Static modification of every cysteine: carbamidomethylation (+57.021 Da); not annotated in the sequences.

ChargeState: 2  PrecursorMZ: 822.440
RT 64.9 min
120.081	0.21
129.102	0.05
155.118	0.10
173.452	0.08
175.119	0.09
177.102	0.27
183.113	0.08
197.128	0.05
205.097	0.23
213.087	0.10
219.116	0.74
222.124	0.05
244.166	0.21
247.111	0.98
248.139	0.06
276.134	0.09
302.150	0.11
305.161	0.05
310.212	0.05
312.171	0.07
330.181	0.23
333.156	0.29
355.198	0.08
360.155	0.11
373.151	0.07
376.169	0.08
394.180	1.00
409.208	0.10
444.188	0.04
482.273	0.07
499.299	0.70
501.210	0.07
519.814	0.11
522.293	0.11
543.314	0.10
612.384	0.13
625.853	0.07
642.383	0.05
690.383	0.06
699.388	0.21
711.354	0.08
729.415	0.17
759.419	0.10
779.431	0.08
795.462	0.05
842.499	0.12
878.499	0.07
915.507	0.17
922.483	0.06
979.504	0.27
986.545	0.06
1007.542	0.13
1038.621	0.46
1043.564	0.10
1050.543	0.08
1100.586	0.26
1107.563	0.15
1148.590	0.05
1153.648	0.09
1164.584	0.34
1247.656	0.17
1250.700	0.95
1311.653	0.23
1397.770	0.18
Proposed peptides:
1. M(+15.99)VFPDPVISVAVEPK, 99%
Elemental formula: C76H122N16O22S
Share of listed intensity explained: 57%
Bond coverage: 9 of 14
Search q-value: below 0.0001
From protein: Elongation factor G (fusA, A0AA86AJA1)
Observed mass: 1642.865 Da
Order not fixed by the main ion series: M1-V2, P6-V7, A11-E13, P14-K15
What each peak is:
120.081	0.21 [imm. F]
129.102	0.05 [y1-H2O]
155.118	0.10 [?]
173.452	0.08 [?]
175.119	0.09 [?]
177.102	0.27 [?]
183.113	0.08 [b2-CH4SO]
197.128	0.05 [PV internal]
205.097	0.23 [?]
213.087	0.10 [PD internal]
219.116	0.74 [a2]
222.124	0.05 [?]
244.166	0.21 [y2]
247.111	0.98 [b2]
248.139	0.06 [?]
276.134	0.09 [?]
302.150	0.11 [?]
305.161	0.05 [?]
310.212	0.05 [PVI internal]
312.171	0.07 [?]
330.181	0.23 [b3-CH4SO]
333.156	0.29 [?]
355.198	0.08 [y3-H2O]
360.155	0.11 [FPD internal]
373.151	0.07 [?]
376.169	0.08 [b3-H2O]
394.180	1.00 [b3]
409.208	0.10 [PDPV internal]
444.188	0.04 [?]
482.273	0.07 [?]
499.299	0.70 [?]
501.210	0.07 [?]
519.814	0.11 [y10^2+]
522.293	0.11 [PDPVI internal]
543.314	0.10 [y5]
612.384	0.13 [?]
625.853	0.07 [y12^2+]
642.383	0.05 [y6]
690.383	0.06 [y13-H2O^2+]
699.388	0.21 [y13^2+]
711.354	0.08 [?]
729.415	0.17 [y7]
759.419	0.10 [?]
779.431	0.08 [?]
795.462	0.05 [?]
842.499	0.12 [y8]
878.499	0.07 [?]
915.507	0.17 [?]
922.483	0.06 [?]
979.504	0.27 [?]
986.545	0.06 [?]
1007.542	0.13 [?]
1038.621	0.46 [y10]
1043.564	0.10 [?]
1050.543	0.08 [?]
1100.586	0.26 [?]
1107.563	0.15 [?]
1148.590	0.05 [?]
1153.648	0.09 [y11]
1164.584	0.34 [?]
1247.656	0.17 [?]
1250.700	0.95 [y12]
1311.653	0.23 [?]
1397.770	0.18 [y13]
Looks chimeric with: GFQFGGAGYM(+15.99)IPNIR, 2+, precursor 822.40. Ions: y1 175.119, b2 205.097, b3 333.156, y4 499.299, y5 612.384, y6 759.419, y7 922.483, y8 979.504, y9 1050.543, y10 1107.563, y11 1164.584, y12 1311.653

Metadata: Species listed for the study: Sulfurospirillum multivorans and Sulfurospirillum cavolei NBRC 109482. Sample details: material: cells; extract: crude extract, short SDS gel cleanup. The sample was digested using trypsin. The instrument in this experiment was Orbitrap Fusion; ions were fragmented by HCD.